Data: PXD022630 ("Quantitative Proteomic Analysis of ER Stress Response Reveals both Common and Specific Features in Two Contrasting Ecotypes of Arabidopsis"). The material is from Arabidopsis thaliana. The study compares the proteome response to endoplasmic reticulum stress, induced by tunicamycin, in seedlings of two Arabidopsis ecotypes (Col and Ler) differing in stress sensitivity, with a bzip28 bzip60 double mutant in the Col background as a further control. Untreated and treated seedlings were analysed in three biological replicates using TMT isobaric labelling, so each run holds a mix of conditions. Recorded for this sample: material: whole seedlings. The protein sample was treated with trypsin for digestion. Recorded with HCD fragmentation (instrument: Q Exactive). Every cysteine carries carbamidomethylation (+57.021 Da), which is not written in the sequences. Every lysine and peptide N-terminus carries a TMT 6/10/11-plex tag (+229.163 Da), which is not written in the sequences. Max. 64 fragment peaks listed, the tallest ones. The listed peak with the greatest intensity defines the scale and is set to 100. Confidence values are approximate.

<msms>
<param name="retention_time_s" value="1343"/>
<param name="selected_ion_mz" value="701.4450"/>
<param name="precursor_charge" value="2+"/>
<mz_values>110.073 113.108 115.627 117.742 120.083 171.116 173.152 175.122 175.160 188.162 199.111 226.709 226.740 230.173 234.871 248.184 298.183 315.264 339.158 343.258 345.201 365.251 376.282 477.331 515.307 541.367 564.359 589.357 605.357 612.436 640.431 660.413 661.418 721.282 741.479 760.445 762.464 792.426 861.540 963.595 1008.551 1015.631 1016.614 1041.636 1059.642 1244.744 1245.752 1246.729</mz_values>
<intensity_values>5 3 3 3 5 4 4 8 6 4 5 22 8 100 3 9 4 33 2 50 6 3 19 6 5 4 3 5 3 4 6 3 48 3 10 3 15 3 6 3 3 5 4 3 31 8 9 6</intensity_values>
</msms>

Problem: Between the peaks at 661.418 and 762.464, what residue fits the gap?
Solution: The distance between the peaks is 101.046, which fits the residue mass of threonine (T), 101.048.

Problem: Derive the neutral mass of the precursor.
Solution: 1400.875 Da, the result of (m/z minus 1.00728) times 2.

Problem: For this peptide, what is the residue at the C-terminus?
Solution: The residue is lysine (K).

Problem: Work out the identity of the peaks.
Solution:
y1: 376.282
y2: 477.331
y3: 564.359
y4: 661.418
y5: 762.464
y6: 861.540
y8: 1059.642
b1: 343.258
b3: 541.367
b4: 640.431
b5: 741.479
y8-H2O: 1041.636
a1: 315.264
a4: 612.436
internal-PT-CO: 171.116
internal-PT: 199.111
internal-PTV: 298.183
cleaved tag: 230.173

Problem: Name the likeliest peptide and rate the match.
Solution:
1) LPTVTPSTK	99%

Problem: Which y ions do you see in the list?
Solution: y1, y2, y3, y4, y5, y6 and y8.

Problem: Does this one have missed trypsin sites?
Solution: None were missed.